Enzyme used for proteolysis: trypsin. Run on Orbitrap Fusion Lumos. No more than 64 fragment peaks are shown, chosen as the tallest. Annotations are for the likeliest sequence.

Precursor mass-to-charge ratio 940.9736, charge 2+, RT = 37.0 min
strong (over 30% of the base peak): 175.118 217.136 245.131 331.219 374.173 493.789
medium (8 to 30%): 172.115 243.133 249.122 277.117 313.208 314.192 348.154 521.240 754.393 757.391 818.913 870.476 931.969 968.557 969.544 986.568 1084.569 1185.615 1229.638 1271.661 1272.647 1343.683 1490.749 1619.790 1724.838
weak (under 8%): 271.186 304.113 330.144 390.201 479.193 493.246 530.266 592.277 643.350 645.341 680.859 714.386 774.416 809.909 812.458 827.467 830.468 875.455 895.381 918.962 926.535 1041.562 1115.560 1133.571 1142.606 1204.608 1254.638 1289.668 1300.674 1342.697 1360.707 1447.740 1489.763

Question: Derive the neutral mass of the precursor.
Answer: With 1.00728 as the proton mass, (m/z − 1.00728) × 2 = 1879.933 Da.

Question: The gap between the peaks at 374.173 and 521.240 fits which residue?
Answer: The gap comes to 147.067. The residue that fits is phenylalanine (F), residue mass 147.068.

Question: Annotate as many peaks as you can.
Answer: y1 = 175.118 | a2 = 217.136 | int. IE = 243.133 | b2 = 245.131 | int. EF-CO = 249.122 | int. EF = 277.117 | int. STD = 304.113 | y2-H2O = 313.208 | y2-NH3 = 314.192 | int. EFA-H2O = 330.144 | y2 = 331.219 | int. EFA = 348.154 | b3 = 374.173 | int. IEF = 390.201 | a4 = 493.246 | y8^2 = 493.789 | b4 = 521.240 | y4-NH3 = 530.266 | b5 = 592.277 | y5-NH3 = 643.350 | y11^2 = 645.341 | y12^2 = 680.859 | y13^2 = 754.393 | y6-NH3 = 757.391 | y6 = 774.416 | y14-H2O^2 = 809.909 | y14^2 = 818.913 | y7-NH3 = 870.476 | y15^2 = 875.455 | b8 = 895.381 | precursor-H2O^2 = 931.969 | y8-H2O = 968.557 | y8-NH3 = 969.544 | y8 = 986.568 | y9-NH3 = 1084.569 | y10-NH3 = 1185.615 | y11-H2O = 1271.661 | y11-NH3 = 1272.647 | y11 = 1289.668 | y12-H2O = 1342.697 | y12-NH3 = 1343.683 | y12 = 1360.707 | y13-H2O = 1489.763 | y13-NH3 = 1490.749 | y14-NH3 = 1619.790

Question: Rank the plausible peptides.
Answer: MIEFASTDVINLTDRR
Confidence: secure, 99%
Could also be: none

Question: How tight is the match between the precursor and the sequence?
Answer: Calc. m/z 940.9804, error -7.2 ppm.